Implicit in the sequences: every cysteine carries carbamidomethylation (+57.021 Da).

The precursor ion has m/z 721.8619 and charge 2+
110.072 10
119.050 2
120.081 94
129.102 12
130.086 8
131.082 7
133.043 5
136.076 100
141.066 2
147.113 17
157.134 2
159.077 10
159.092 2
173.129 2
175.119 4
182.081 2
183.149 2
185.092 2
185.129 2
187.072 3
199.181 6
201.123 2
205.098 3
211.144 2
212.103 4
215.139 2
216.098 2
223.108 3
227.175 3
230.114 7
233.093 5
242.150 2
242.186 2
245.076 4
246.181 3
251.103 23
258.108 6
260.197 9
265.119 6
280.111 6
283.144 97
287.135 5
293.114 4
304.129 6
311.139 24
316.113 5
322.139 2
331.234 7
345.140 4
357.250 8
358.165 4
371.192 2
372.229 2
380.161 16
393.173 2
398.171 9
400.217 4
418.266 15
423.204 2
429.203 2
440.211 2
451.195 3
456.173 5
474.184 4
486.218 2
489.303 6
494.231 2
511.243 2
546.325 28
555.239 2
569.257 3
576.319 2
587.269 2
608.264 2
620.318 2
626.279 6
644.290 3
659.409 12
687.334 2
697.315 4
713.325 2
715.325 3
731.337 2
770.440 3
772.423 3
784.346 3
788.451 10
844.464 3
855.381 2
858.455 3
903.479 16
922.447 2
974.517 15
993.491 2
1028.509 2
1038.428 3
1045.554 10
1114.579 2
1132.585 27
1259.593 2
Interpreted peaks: 147.113 = y1; 260.197 = y2; 331.234 = y3; 418.266 = y4; 489.303 = y5; 546.325 = y6; 659.409 = y7; 788.451 = y8; 903.479 = y9; 974.517 = y10; 1045.554 = y11; 1132.585 = y12; 311.139 = b2; 398.171 = b3; 129.102 = y1-18; 130.086 = y1-17; 242.186 = y2-18; 770.440 = y8-18; 1114.579 = y12-18; 380.161 = b3-18; 451.195 = b4-18; 283.144 = a2; 131.082 = internal-SA-28; 141.066 = internal-SA-18; 157.134 = internal-AL-28; 159.077 = internal-SA; 185.129 = internal-AL; 187.072 = internal-AD; 212.103 = internal-SAA-18; 216.098 = internal-GAS; 223.108 = internal-YS-28; 230.114 = internal-SAA; 233.093 = internal-YS-18; 242.150 = internal-IGA; 245.076 = internal-DE; 251.103 = internal-YS; 258.108 = internal-AAD; 287.135 = internal-GASA; 304.129 = internal-YSA-18; 316.113 = internal-ADE; 322.139 = internal-YSA; 345.140 = internal-SAAD; 371.192 = internal-EIGA; 120.081 = Imm-F; 136.076 = Imm-Y
ID: FYSAADEIGASALK
P(correct): 0.99
Modified residues: none; Chemical formula: C65H99N15O22; Calculated monoisotopic mass: 1441.7089 Da; Backbone bonds with an ion: 12 of 13; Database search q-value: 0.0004; Observed mass: 1441.709 Da

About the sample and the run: Organisms in this study: Spodoptera frugiperda and Trichoplusia ni. Sample details: strain: Sf21; material: cells; extract: tryptic peptides, high pH reversed-phase prefractionated; method: MaxQuant Andromeda peak list, HCD FTMS. The peptides come from proteins digested with trypsin. Fragment peaks have been charge-reduced to 1+ wherever their charge could be determined.